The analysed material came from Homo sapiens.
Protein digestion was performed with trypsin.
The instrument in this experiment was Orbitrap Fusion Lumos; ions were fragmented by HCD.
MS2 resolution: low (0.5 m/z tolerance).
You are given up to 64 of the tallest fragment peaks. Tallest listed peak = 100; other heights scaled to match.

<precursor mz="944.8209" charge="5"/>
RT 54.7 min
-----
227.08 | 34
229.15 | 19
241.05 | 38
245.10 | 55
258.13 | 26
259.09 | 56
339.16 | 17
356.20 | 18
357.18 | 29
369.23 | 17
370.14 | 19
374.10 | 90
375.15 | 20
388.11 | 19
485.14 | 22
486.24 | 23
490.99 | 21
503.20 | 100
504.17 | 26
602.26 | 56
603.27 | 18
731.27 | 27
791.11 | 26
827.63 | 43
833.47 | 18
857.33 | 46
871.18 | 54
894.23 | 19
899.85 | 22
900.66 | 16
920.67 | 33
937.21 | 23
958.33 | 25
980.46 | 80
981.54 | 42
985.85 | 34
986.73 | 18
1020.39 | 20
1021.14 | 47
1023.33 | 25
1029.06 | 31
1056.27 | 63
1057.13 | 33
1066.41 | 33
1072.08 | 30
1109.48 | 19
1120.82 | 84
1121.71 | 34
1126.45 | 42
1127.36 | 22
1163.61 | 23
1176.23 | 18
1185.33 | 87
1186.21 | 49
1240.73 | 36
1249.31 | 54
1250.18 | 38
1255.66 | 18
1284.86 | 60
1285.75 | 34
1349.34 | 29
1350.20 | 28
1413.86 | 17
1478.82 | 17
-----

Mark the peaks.
* 503.20 = b4
* 374.10 = b3
* 1185.33 = y20(2+)
* 1120.82 = y19(2+)
* 980.46 = y8
* 1056.27 = y18(2+)
* 1284.86 = y22(2+)
* 602.26 = b5
* 245.10 = b2
* 871.18 = y14(2+)
* 1249.31 = y21(2+)
* 981.54 = y8+i
* 1126.45 = y28(3+)
* 227.08 = b2-18
* 985.85 = y25(3+)
* 920.67 = y15(2+)
* 1029.06 = y26(3+)
* 1072.08 = y27(3+)
* 1349.34 = y23(2+)
* 731.27 = b6
* 504.17 = b4+i
* 958.33 = b8
* 899.85 = y23(3+)
* 485.14 = b4-18
* 490.99 = y8(2+)
* 375.15 = b3+i
* 1109.48 = y9
* 603.27 = b5+i
* 833.47 = y21(3+)
* 1176.23 = y20-18(2+) or b19(2+)
* 356.20 = b3-18
* 1413.86 = y24(2+)

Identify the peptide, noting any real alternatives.
(ac)-SDEEVEQVEEQYEEEEEAQEEAAEVHEEVHEPEEKPRPK
Match confidence: fairly high
Also possible: none found